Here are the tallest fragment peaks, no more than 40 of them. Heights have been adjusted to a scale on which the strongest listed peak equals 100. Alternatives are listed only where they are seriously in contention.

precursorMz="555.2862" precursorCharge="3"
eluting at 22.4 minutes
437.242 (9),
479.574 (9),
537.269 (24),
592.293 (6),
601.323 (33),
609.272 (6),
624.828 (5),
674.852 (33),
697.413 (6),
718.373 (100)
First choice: DLSFKAEDRAENIR, 0.90
Mods: none | Chemical formula: C70H114N22O25 | Calculated monoisotopic mass: 1662.8325 Da | Error: +2.5 ppm | Explained intensity: 82% | Bond coverage: 4 of 13 | Observed mass: 1662.837 Da | Residues the ladder does not order: D1-L2, A6-R14
Matched peaks: y9++ (537.27) | y10++ (601.32) | y11++ (674.85) | y12++ (718.37)

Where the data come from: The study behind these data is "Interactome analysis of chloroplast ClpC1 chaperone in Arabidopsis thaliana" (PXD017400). Sample source (organism): Arabidopsis thaliana. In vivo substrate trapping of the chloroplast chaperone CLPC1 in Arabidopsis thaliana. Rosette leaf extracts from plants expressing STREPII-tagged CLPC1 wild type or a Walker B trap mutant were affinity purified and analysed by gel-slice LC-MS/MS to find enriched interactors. Recorded for this sample: material: rosette leaf, StrepTactin affinity eluate. Digestion was done with trypsin. Source instrument: Q Exactive.